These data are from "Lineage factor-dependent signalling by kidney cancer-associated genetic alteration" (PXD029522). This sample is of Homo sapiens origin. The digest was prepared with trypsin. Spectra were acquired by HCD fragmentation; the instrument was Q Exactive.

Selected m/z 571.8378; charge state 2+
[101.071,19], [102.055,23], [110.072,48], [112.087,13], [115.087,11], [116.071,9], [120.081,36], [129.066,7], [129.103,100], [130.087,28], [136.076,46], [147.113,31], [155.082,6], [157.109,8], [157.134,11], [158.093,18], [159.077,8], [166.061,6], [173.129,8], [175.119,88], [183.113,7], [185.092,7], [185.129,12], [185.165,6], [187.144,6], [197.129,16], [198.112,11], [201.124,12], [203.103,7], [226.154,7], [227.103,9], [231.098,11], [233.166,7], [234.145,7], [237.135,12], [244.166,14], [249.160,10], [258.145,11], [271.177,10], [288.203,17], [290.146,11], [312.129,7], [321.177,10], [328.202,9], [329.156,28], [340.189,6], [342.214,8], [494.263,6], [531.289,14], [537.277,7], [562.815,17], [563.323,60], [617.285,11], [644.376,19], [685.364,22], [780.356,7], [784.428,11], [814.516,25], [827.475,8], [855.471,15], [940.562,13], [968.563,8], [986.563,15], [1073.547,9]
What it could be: {"RGDAATIVALR": "99%"}
Mods: none
Chemical formula: C48H87N17O15
Cleavages seen: 6 of 10
Protein match: Nucleus accumbens-associated protein 2 (NACC2, Q96BF6)
Organism: Homo sapiens
Precursor neutral mass: 1141.661 Da
Order not shown by the fragments: G2-D3, A4-I7
Marked peaks: 112.087 [R-NH3 immonium], 157.109 [y1-H2O], 158.093 [y1-NH3], 175.119 [y1], 271.177 [y2-NH3], 288.203 [y2], 312.129 [b3-NH3], 329.156 [b3], 342.214 [y3-NH3], 563.323 [parent-NH3++], 685.364 [b7], 784.428 [b8], 814.516 [y8], 827.475 [a9], 855.471 [b9], 940.562 [a10], 968.563 [b10], 986.563 [y10]